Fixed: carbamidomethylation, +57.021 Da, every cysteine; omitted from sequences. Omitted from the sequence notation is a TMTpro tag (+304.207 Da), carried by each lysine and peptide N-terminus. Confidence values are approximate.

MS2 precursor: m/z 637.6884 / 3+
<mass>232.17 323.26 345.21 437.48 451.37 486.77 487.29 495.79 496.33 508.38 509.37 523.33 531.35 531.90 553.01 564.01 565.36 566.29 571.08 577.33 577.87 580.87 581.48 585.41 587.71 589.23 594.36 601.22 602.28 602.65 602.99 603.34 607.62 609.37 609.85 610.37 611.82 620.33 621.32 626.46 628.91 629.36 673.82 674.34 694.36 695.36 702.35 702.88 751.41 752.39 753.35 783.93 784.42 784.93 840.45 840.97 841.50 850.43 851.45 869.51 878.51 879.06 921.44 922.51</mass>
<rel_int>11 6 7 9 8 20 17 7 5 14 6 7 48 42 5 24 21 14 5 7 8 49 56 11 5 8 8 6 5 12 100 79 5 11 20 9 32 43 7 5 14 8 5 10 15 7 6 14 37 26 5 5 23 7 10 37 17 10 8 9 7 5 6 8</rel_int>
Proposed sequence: TGEVLSVAVGEGYLGR (probable)
Monoisotopic mass: 1910.0434 Da
Explained intensity: 27%
From protein: ATP synthase subunit alpha (atpA, A0ABY3WLA3)
Taxon: Streptomyces formicae
Order not fixed by the main ion series: T1-V7, G15-R16
Fragment assignments: 232.17 y(2), 345.21 y(3), 508.38 y(4), 565.36 y(5), 694.36 y(6), 751.41 y(7), 850.43 y(8), 921.44 y(9), 531.35 b(8)^2, 580.87 b(9)^2, 609.85 b(10)^2, 702.88 b(12)^2, 783.93 b(13)^2, 840.45 b(14)^2, 674.34 b(11)^2 or b(4)-NH3, 509.37 y(4) M+1, 695.36 y(6) M+1

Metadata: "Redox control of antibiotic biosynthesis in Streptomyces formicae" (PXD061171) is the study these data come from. Species of origin: Streptomyces formicae. The sample: material: whole-cell biomass; medium: SFM agar; time: 5 days growth. The proteins underwent trypsin digestion. Acquisition details: instrument Orbitrap Eclipse, fragmentation CID. Fragment masses are of low resolution, good to about 0.5 m/z.